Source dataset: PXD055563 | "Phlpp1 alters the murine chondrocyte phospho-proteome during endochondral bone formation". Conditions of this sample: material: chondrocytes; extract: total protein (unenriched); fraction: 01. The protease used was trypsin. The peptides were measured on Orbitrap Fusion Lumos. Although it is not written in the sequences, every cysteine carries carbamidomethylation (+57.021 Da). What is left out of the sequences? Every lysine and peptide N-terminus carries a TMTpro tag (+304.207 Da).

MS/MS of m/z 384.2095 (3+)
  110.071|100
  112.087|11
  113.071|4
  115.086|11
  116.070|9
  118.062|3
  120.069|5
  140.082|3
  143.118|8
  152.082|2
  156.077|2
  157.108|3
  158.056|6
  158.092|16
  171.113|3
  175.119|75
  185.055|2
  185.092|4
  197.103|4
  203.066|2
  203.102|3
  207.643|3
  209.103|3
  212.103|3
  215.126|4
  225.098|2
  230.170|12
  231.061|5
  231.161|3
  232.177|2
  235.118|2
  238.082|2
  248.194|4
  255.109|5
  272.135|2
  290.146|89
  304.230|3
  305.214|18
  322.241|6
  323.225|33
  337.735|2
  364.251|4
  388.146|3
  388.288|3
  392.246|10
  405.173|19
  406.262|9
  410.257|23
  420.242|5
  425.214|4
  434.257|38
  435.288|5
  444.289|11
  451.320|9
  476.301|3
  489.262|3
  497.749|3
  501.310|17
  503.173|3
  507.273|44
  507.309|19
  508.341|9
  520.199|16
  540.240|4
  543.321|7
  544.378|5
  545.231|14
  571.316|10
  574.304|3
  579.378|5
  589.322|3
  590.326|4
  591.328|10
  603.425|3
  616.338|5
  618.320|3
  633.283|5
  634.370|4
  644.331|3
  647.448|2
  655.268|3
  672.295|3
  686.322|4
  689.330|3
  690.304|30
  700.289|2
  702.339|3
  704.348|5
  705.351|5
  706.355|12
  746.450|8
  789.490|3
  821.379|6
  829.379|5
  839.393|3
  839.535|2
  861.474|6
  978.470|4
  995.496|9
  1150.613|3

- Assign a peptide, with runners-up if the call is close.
  RGLDDDR
Confidence: 98%

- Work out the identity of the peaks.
  175.119 -> y1 +R; 290.146 -> y2 +D; 405.173 -> y3 +D; 520.199 -> y4 +D; 633.283 -> y5 +L; 690.304 -> y6 +G; 231.161 -> b1++ +R; 746.450 -> b4 +GLD; 861.474 -> b5 +D; 157.108 -> y1-H2O; 158.092 -> y1-NH3; 272.135 -> y2-H2O; 388.146 -> y3-NH3; 503.173 -> y4-NH3; 672.295 -> y6-H2O; 501.310 -> b2-NH3; 603.425 -> a3; 1150.613 -> p; 112.087 -> imm(R-NH3); 305.214 -> tag ion